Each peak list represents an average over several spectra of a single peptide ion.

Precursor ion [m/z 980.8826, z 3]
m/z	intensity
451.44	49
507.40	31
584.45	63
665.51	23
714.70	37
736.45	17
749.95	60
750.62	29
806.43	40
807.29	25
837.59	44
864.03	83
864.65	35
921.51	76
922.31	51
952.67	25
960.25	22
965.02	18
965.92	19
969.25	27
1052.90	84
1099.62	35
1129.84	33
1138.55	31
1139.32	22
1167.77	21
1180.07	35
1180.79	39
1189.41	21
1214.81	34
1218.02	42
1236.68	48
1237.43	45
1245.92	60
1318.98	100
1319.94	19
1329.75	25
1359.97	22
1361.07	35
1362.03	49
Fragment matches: y1 451.44, b2 507.40, b5++ 584.45, y3 665.51, b7++ 714.70, y4 736.45, y5 837.59, b10++ 864.03, b11++ 921.51, y6 952.67, b13++ or b4 1052.90, y7 1099.62, b15-H2O++ 1129.84, b15++ 1138.55, b5 1167.77, b16++ 1189.41, y8 1214.81, y16++ 1218.02, b17++ 1245.92, y9 1329.75
Proposed sequence: [iTRAQ8plex]-SDLK[iTRAQ8plex]DFLAIDDFDTATIK[iTRAQ8plex]
Estimated confidence: 99%
Next best: none
Chemical formula: C112[13C]21H214N29[15N]3O41 | Backbone bonds with an ion: 12 of 17 | Source protein: Ornithine transcarbamylase, chloroplastic (OTC, O50039) | Location: 70-87 | Order not fixed by the main ion series: S1-D2, L3-D5, F6-L7, A8-I9

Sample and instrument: Taxon: Arabidopsis thaliana. Peptides were fragmented with CID. Fragment tolerance: 0.5 m/z.